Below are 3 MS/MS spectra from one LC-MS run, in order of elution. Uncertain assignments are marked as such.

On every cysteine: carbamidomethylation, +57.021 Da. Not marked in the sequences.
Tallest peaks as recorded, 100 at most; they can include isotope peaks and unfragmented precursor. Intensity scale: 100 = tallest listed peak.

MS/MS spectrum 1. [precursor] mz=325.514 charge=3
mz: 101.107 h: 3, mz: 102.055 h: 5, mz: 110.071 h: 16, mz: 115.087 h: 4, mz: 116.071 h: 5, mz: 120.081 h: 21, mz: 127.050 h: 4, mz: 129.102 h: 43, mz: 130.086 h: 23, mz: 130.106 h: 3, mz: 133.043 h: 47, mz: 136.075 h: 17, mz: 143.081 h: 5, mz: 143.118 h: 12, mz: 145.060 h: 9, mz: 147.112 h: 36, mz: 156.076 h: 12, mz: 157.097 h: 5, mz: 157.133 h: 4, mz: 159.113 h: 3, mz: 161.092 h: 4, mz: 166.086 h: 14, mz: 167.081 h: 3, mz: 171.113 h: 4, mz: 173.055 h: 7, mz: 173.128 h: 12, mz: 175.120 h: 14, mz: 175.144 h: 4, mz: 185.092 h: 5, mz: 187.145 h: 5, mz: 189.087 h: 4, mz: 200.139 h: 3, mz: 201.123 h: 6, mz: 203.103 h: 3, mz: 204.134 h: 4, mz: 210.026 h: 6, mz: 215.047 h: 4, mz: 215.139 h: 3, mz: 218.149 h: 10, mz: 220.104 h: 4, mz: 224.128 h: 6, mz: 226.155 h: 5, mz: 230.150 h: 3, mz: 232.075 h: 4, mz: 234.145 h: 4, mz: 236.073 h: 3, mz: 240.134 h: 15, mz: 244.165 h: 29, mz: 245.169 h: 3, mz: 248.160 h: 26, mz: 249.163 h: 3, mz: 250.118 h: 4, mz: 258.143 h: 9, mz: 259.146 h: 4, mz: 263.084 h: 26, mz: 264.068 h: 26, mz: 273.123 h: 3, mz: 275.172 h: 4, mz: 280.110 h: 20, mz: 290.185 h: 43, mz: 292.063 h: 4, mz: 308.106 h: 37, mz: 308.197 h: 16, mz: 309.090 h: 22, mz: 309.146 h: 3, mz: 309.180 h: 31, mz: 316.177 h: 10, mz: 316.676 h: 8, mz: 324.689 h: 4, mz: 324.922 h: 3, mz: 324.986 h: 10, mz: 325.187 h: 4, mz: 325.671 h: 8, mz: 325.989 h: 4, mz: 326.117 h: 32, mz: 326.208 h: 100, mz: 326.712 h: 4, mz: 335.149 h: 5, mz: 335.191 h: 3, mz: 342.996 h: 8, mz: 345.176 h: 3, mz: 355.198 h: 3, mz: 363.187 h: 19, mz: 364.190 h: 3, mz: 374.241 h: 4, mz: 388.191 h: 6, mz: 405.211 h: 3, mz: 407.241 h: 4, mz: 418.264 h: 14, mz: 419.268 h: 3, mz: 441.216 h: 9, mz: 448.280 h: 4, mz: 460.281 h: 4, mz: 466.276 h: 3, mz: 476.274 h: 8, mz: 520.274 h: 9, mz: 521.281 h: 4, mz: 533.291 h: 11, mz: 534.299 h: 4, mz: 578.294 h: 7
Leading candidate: unknown

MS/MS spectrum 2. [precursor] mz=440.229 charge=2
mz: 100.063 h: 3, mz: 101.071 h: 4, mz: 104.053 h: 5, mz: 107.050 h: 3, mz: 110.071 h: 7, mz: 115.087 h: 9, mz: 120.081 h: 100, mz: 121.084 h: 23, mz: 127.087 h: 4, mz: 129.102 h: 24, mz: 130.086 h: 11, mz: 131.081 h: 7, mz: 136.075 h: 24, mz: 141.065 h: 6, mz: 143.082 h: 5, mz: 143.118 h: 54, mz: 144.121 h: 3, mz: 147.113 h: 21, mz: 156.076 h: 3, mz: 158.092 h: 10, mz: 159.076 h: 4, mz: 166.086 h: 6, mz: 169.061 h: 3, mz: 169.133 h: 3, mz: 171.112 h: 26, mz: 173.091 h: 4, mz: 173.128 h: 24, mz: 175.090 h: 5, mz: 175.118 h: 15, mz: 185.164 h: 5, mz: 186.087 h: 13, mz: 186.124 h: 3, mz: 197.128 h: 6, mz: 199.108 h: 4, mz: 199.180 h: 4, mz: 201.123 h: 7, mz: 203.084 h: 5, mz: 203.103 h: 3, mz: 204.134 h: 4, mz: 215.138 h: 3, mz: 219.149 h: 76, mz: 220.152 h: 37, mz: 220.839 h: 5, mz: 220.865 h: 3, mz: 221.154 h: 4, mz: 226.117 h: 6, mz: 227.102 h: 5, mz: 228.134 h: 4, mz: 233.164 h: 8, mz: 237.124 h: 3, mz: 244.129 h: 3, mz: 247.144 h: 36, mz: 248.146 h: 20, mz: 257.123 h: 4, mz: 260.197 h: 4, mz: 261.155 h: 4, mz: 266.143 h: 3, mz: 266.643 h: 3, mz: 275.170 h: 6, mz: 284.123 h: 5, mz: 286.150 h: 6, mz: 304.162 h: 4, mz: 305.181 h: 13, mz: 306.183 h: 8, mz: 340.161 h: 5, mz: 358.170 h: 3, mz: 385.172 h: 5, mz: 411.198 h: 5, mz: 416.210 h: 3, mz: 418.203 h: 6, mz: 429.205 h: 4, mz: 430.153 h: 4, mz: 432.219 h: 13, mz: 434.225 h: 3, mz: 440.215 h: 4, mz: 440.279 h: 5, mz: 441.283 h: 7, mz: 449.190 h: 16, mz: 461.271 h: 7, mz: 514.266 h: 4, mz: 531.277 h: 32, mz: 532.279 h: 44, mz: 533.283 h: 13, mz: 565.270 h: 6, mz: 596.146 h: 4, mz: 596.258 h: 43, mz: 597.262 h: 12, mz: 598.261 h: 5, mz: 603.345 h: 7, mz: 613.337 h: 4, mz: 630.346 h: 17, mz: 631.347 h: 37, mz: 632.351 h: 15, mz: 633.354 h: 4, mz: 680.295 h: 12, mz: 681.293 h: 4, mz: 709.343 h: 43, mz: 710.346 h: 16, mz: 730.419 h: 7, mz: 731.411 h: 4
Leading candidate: no peptide assigned

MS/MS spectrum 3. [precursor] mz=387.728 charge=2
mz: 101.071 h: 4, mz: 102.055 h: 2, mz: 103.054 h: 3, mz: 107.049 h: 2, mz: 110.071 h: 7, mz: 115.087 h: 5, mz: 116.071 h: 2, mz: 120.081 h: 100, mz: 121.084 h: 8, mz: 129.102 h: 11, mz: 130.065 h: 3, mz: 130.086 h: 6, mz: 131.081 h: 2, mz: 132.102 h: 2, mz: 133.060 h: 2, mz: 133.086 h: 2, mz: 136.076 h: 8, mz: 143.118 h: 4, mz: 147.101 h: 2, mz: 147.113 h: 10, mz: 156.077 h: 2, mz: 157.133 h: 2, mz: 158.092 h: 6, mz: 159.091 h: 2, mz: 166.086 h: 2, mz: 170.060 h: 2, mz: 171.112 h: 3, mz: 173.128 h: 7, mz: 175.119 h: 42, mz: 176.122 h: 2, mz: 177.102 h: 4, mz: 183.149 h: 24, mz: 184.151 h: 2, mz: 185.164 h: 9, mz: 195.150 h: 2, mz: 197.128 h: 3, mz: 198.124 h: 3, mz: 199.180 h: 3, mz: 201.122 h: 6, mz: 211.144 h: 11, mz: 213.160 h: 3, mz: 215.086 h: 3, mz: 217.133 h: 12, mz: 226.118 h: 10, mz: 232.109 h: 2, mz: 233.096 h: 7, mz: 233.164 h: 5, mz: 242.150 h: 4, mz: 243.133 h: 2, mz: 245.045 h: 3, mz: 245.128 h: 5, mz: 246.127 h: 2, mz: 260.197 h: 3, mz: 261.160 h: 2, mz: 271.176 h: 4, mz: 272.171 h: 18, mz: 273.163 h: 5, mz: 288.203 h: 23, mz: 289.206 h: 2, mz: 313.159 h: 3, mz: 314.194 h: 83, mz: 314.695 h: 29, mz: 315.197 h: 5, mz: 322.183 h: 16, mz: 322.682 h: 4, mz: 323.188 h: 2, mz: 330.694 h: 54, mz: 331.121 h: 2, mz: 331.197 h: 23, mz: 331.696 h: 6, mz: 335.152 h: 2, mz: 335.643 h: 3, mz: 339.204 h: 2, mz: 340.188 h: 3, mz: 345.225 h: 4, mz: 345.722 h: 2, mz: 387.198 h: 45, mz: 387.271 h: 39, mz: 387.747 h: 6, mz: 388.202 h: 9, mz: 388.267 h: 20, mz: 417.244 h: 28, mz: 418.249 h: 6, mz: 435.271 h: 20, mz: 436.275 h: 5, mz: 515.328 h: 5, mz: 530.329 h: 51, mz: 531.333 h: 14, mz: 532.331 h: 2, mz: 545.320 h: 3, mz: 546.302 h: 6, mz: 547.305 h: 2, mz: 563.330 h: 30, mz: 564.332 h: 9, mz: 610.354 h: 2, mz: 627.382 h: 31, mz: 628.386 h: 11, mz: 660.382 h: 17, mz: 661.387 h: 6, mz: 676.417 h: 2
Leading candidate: unassigned

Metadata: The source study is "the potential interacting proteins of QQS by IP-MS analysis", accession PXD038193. The sample originates from Arabidopsis thaliana. Conditions of this sample: material: anthers; time: flower stage 12-15; genotype: QQS overexpression (35S:QQS-GFP); extract: anti-GFP immunoprecipitation. Proteins were proteolysed with trypsin. Instrument: LTQ; fragmentation: HCD.